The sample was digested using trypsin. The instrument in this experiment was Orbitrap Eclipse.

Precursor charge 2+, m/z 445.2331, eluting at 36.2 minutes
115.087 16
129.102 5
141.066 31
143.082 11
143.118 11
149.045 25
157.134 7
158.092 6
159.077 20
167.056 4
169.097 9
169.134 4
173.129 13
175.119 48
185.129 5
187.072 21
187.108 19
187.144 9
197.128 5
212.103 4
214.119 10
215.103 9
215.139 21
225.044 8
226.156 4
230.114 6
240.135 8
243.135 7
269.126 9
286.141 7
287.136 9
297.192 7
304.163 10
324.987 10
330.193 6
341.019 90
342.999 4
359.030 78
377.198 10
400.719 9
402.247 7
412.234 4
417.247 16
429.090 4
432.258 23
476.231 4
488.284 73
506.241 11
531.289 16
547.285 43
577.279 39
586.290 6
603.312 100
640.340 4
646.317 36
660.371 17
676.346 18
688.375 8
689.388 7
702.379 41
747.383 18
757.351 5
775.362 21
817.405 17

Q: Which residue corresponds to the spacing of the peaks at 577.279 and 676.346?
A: A residue mass of 99.068, that of valine (V), matches the observed gap of 99.067.

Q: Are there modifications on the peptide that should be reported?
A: Nope.

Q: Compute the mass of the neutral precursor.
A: In daltons, 888.452, from (m/z − 1.00728) × 2.

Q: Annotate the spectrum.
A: 175.119 [y1]; 377.198 [y3]; 506.241 [y4]; 577.279 [y5]; 676.346 [y6]; 747.383 [y7]; 143.082 [b2]; 214.119 [b3]; 158.092 [y1-NH3]; 115.087 [a2]

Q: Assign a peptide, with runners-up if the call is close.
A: AAAVAEAMR (prob. 99%)
Probable second peptide in the scan: ADVDAIER (2+, m/z 444.73): 187.072 [b2]; 286.141 [b3]; 304.163 [y2]; 417.247 [y3]; 488.284 [y4]; 603.312 [y5]; 702.379 [y6]; 817.405 [y7]